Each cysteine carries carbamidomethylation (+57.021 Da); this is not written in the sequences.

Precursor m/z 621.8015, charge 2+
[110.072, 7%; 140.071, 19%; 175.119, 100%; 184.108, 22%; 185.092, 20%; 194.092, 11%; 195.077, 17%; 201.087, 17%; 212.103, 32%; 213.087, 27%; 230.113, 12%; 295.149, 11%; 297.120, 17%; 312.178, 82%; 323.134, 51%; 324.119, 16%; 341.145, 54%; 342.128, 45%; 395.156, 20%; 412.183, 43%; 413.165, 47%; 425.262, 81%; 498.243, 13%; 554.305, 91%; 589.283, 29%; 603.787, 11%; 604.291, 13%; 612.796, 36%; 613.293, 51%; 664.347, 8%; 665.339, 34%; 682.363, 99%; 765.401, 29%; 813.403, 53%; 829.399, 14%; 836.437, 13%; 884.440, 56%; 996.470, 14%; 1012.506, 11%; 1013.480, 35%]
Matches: {"QTQ[Deamidated]AMQELHR": "almost certain, 99%"}
Mods: deamidation on Q3 | Chemical formula: C50H83N17O18S | Calculated mass: 1241.5823 Da | Precursor error: +5.0 ppm | Cleavages seen: 8 of 9 | Protein match: GTPase IMAP family member 4 (GIMAP4, Q9NUV9) | Location: 236-245 | Taxon: Homo sapiens | Residues the ladder does not order: Q1-T2
Marked peaks:
m/z 110.072: imm H
m/z 175.119: y1
m/z 201.087: int. Q[Deamidated]A
m/z 212.103: b2-H2O
m/z 213.087: b2-NH3
m/z 230.113: b2
m/z 295.149: y2-NH3
m/z 312.178: y2
m/z 341.145: b3-H2O
m/z 342.128: b3-NH3
m/z 412.183: b4-H2O
m/z 413.165: b4-NH3
m/z 425.262: y3
m/z 498.243: y8-H2O^2+
m/z 554.305: y4
m/z 612.796: precursor-H2O^2+
m/z 613.293: precursor-H2O^2+ iso1
m/z 664.347: y5-H2O
m/z 665.339: y5-NH3
m/z 682.363: y5
m/z 813.403: y6
m/z 884.440: y7
m/z 1013.480: y8

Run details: The sample was prepared from Homo sapiens. Cleavage enzyme: trypsin. The data were collected using HCD fragmentation.